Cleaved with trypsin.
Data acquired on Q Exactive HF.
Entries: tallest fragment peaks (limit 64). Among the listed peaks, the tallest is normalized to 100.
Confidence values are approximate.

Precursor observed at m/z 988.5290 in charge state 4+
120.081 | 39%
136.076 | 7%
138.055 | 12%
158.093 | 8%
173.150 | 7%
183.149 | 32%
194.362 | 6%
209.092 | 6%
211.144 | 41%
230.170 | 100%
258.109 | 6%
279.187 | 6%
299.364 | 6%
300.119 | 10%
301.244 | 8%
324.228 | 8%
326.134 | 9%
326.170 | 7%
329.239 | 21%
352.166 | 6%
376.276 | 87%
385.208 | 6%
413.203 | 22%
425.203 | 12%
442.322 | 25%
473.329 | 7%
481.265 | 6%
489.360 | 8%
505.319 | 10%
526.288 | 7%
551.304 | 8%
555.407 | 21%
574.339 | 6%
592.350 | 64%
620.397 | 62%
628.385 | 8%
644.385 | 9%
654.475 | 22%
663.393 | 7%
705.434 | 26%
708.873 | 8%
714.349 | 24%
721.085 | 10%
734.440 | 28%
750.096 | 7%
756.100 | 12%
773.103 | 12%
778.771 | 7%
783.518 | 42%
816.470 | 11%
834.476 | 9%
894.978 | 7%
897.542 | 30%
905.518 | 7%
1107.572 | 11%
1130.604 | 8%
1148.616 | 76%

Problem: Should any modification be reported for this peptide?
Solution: Yes. Modification list: a TMT 6/10/11-plex tag on the N-terminus, a TMT 6/10/11-plex tag on K10, carbamidomethylation on C20 and a TMT 6/10/11-plex tag on K29.

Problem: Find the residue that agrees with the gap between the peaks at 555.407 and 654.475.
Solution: That is a gap of 99.068, so it matches valine (V) (residue mass 99.068).

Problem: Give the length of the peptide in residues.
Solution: It contains 29 residues.

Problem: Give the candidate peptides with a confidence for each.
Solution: [TMT6plex]-VLIVEPEGIK[TMT6plex]QEHTFSSLFC[Carbamidomethyl]ASDAEISEK[TMT6plex] (0.99)

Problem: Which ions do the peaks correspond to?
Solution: Imm-F at 120.08, cleaved tag at 230.17, internal QE at 258.11, a1 at 301.24, internal VEP at 326.17, b1 at 329.24, y1 at 376.28, b2 at 442.32, y2 at 505.32, b3 at 555.41, y3-H2O at 574.34, y3 at 592.35, b13^3 at 644.39, b4 at 654.48, y4 at 705.43, b16^3 at 756.10, b5 at 783.52, y5-H2O at 816.47, y5 at 834.48, b12^2 at 897.54, y6 at 905.52, y8 at 1107.57

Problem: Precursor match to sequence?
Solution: Computed m/z 988.5312, giving -2.2 ppm error.